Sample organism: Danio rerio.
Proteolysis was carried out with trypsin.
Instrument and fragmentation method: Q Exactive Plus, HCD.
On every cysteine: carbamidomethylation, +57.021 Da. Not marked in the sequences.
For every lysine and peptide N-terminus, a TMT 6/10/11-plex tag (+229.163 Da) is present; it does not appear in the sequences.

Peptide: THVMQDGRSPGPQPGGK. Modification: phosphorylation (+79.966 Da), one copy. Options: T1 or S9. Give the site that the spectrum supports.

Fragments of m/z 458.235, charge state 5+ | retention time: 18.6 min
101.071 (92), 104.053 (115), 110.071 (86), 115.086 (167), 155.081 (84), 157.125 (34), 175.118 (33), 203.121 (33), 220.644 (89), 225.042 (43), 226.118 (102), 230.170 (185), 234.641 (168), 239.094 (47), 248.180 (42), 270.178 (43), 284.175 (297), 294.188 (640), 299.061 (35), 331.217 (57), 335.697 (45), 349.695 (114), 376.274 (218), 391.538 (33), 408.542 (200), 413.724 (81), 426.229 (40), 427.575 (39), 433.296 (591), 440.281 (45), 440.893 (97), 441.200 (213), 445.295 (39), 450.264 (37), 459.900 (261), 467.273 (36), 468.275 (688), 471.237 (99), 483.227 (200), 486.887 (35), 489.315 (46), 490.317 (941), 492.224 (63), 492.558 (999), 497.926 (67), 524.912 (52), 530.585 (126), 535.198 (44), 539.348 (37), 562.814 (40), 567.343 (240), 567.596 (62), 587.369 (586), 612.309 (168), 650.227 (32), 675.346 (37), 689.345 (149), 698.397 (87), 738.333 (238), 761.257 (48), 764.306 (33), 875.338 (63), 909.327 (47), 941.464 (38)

S9 accounts for b3^2+ at 284.175, b2 at 468.275 and b3 at 567.343, which T1 cannot do. Site = S9; peptide = THVMQDGRS[Phospho]PGPQPGGK.

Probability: 0.99
Assigned peaks:
| m/z | ion |
|---|---|
| 101.07 | imm(Q) |
| 104.05 | imm(M) |
| 110.07 | imm(H) |
| 155.08 | internal PG |
| 226.12 | internal PQ |
| 230.17 | cleaved tag |
| 234.64 | b2^2+ |
| 284.18 | b3^2+ |
| 294.19 | y4^2+ |
| 331.22 | b1 |
| 349.70 | b4^2+ |
| 376.27 | y1 |
| 413.72 | b5^2+ |
| 433.30 | y2 |
| 440.28 | a2 |
| 441.20 | b9^3+ |
| 450.26 | b2-18 |
| 468.28 | b2 |
| 471.24 | b6^2+ |
| 490.32 | y3 |
| 492.56 | b11^3+ |
| 524.91 | b12^3+ |
| 539.35 | a3 |
| 567.34 | b3 |
| 567.60 | b13^3+ |
| 587.37 | y4 |
| 612.31 | b9-98^2+ |
| 689.35 | b11-98^2+ |
| 738.33 | b11^2+ |
| 941.46 | b6 |